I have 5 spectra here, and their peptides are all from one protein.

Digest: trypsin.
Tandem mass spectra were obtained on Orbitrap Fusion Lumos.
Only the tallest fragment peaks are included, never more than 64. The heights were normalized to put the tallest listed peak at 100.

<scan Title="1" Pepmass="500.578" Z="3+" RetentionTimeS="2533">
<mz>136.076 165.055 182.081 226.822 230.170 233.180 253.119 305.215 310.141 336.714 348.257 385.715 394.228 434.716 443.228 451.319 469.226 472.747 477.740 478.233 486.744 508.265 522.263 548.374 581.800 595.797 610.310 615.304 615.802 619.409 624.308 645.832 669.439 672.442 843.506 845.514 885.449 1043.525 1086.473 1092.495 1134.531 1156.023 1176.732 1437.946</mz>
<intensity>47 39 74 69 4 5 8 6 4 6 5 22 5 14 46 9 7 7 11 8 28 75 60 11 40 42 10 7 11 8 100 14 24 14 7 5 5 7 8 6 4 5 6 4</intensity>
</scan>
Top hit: (tmtpro)-RHGDDSAFGAY
Estimated probability: 99%
Peak labels:
182.081 y1
253.119 y2
310.141 y3
385.715 b4 2+
885.449 b5
443.228 b5 2+
486.744 b6 2+
1043.525 b7
522.263 b7 2+
595.797 b8 2+
624.308 b9 2+
434.716 b5-NH3 2+
477.740 b6-H2O 2+
478.233 b6-NH3 2+
615.304 b9-H2O 2+
136.076 immonium Y
305.215 cleaved tag
615.802 b9-H2O 2+ isotope

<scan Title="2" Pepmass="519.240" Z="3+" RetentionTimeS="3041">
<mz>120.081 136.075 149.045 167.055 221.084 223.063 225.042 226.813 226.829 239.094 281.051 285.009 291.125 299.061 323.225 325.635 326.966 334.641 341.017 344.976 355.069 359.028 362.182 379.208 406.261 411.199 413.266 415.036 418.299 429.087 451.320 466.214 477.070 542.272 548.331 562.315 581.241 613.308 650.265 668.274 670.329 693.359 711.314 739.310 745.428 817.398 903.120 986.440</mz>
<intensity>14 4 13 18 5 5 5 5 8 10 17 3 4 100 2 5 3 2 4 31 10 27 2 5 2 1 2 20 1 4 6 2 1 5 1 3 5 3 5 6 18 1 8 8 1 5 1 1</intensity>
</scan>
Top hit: RHGDDSAFGAYFGR
Estimated probability: 99%
Peak labels:
379.208 y3
542.272 y4
613.308 y5
670.329 y6
817.398 y7
466.214 b4
581.241 b5
291.125 b5 2+
668.274 b6
334.641 b6 2+
739.310 b7
362.182 y3-NH3
650.265 b6-H2O
325.635 b6-H2O 2+
711.314 a7
120.081 immonium F
136.075 immonium Y

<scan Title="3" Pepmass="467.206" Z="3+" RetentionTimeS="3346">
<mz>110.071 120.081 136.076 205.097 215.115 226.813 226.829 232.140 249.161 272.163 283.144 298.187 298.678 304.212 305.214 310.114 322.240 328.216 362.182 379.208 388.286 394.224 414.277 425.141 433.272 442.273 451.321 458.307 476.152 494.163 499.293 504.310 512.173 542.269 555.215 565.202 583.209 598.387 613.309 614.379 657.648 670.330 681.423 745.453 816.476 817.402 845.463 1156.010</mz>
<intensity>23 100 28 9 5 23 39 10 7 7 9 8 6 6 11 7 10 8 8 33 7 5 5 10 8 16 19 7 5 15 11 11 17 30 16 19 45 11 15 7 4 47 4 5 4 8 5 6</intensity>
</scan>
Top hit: HGDDSAFGAYFGR
Estimated probability: 99%
Peak labels:
232.140 y2
379.208 y3
542.269 y4
613.309 y5
670.330 y6
817.402 y7
310.114 b3
425.141 b4
512.173 b5
583.209 b6
215.115 y2-NH3
362.182 y3-NH3
494.163 b5-H2O
565.202 b6-H2O
555.215 a6
205.097 FG internal
110.071 immonium H
120.081 immonium F
136.076 immonium Y

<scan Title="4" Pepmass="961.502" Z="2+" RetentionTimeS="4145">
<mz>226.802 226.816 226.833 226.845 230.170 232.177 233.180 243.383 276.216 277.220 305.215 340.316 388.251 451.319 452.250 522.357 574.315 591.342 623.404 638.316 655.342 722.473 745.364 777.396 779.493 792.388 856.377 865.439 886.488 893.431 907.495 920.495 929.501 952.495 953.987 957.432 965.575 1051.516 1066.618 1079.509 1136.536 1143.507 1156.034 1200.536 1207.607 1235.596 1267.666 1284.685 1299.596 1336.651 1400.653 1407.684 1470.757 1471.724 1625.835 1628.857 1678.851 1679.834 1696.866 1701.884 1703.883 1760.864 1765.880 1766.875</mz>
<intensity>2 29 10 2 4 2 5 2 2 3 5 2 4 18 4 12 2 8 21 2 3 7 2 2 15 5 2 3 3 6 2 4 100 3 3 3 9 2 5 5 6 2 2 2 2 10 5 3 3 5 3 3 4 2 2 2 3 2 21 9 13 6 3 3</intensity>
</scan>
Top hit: (tmtpro)-M(ox)GEW(diox)TWGVTAK(tmtpro)
Estimated probability: 90%
Peak labels:
451.319 y1
522.357 y2
623.404 y3
722.473 y4
779.493 y5
965.575 y6
1066.618 y7
1284.685 y8
1470.757 y10
452.250 b1
638.316 b3
856.377 b4
957.432 b5
1143.507 b6
1200.536 b7
1299.596 b8
1400.653 b9
1267.666 y8-NH3
574.315 b3-CH4SO
792.388 b4-CH4SO
893.431 b5-CH4SO
1079.509 b6-CH4SO
1136.536 b7-CH4SO
1235.596 b8-CH4SO
1336.651 b9-CH4SO
1407.684 b10-CH4SO
929.501 parent-CH4SO 2+
952.495 parent-H2O 2+
305.215 cleaved tag

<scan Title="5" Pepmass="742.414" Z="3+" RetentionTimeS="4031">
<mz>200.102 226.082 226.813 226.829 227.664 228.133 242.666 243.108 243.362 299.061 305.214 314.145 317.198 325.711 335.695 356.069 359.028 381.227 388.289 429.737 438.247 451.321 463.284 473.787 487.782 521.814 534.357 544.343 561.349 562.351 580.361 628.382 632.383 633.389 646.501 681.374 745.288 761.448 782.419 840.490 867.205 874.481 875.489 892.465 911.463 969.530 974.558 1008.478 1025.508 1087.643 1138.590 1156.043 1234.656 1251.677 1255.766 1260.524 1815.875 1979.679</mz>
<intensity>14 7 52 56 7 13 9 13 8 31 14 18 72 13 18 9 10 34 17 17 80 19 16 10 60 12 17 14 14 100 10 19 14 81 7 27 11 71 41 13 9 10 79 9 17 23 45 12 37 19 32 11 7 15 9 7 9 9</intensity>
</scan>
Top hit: (tmtpro)-ASVAQNVILNETK(tmtpro)DD
Estimated probability: 99%
Peak labels:
681.374 y3
782.419 y4
911.463 y5
1025.508 y6
1138.590 y7
1251.677 y8
463.284 b2
562.351 b3
633.389 b4
761.448 b5
875.489 b6
974.558 b7
1087.643 b8
1008.478 y6-NH3
1234.656 y8-NH3
544.343 b3-H2O
534.357 a3
200.102 AQ internal
228.133 LN internal
243.108 QN internal
314.145 AQN internal
305.214 cleaved tag

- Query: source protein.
  Major outer membrane protein (Bd0427, Q6MQN4).

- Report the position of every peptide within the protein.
  RHGDDSAFGAY (75-85), RHGDDSAFGAYFGR (75-88), HGDDSAFGAYFGR (76-88), MGEWTWGVTAK (125-135), ASVAQNVILNETKDD (286-300).

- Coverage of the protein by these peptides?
  40 of the 353 residues, or 11%.